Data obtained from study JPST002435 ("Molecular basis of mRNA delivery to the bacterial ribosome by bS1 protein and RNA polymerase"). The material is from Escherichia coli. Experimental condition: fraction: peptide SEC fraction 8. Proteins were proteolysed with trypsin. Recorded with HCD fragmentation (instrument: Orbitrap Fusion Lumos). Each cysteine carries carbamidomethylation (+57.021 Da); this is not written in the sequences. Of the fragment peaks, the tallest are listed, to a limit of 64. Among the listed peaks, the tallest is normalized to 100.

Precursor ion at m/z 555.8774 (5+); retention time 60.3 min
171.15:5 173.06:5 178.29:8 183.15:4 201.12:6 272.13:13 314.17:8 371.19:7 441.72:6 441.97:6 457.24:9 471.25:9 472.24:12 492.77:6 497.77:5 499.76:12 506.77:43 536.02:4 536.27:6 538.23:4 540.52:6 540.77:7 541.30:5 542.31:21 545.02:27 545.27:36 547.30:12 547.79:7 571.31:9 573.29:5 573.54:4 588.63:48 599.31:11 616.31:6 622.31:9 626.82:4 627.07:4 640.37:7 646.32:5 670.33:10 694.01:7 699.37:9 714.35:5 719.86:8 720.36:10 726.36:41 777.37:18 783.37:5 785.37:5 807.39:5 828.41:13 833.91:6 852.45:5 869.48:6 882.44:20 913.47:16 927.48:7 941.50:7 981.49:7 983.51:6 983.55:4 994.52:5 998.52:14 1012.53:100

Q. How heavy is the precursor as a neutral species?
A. 2774.351 Da = 5 × (m/z − 1.00728).

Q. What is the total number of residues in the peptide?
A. The peptide has 26 residues.

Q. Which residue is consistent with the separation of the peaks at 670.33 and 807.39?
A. The observed gap, 137.06, agrees with the residue mass of histidine (H), 137.06.

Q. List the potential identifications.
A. {"GDVVDLPAGSTPLDFAYHIHSDVGHR": "99%"}

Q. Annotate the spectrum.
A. 670.33 = y(6), 807.39 = y(7), 646.32 = y(11)^2+, 719.86 = y(12)^2+, 777.37 = y(13)^2+, 833.91 = y(14)^2+, 882.44 = y(15)^2+, 588.63 = y(15)^3+, 622.31 = y(16)^3+, 694.01 = y(19)^3+, 726.36 = y(20)^3+, 173.06 = b(2), 272.13 = b(3), 371.19 = b(4), 599.31 = b(6), 571.31 = a(6), 314.17 = int. DVV, 720.36 = y(12)^2+ 13C

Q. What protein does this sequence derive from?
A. GTP pyrophosphokinase (relA, P0AG22), residues 413 to 438.